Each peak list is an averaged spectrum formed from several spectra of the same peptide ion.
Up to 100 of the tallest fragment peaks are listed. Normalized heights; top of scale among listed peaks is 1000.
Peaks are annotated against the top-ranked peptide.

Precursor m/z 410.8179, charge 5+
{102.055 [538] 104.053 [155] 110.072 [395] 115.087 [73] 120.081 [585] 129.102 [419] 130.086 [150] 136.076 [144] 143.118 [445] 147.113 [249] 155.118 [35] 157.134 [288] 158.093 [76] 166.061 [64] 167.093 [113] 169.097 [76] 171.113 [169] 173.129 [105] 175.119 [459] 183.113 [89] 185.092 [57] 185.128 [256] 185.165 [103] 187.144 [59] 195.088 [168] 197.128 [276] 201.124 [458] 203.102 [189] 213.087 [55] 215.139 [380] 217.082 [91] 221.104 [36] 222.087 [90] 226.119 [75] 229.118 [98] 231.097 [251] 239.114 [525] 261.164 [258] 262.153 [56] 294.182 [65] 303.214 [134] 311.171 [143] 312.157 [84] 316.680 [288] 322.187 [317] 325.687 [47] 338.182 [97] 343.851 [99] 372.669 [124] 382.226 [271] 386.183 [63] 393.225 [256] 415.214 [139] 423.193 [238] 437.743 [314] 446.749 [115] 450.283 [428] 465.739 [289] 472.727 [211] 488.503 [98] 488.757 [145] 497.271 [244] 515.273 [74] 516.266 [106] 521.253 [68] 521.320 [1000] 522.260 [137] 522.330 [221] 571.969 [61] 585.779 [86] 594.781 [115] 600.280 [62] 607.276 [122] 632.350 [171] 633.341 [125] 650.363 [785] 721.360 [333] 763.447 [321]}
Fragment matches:
147.113,y1 +K
303.214,y2 +R
450.283,y3 +F
521.320,y4 +A
261.164,y4^2
650.363,y5 +E
325.687,y5^2
763.447,y6 +L
382.226,y6^2
446.749,y7^2 +E
497.271,y8^2 +T
201.124,b2 +VT
338.182,b3 +H
600.280,b5 +FD
415.214,b7^2 +KT
472.727,b8^2 +D
129.102,y1-18
130.086,y1-17
632.350,y5-18
633.341,y5-17
316.680,y5-18^2
437.743,y7-18^2
488.757,y8-17^2
183.113,b2-18
173.129,a2
187.144,IT-28 internal
197.128,IT-18 internal
203.102,TE-28 internal
213.087,TE-18 internal
215.139,IT internal
217.082,TD internal
221.104,TH-18 internal
229.118,DI internal
231.097,TE internal
239.114,TH internal
386.183,THF internal
102.055,imm(E)
110.072,imm(H)
120.081,imm(F)
522.330,y4+i
Potential peptides:
1. VTHFDKTDITELEAFRK (99%)
PTMs: none
Calculated mass: 2049.0531 Da
Explained intensity: 65%
Bond coverage: 13 of 16
Protein match: Dihydrolipoyllysine-residue acetyltransferase component of pyruvate dehydrogenase complex (aceF, P06959)
Location: 426-442
Order taken from the database: V1-T2, F4-D5, K6-T7

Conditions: The biological source of the sample is Escherichia coli. Fragmentation | HCD.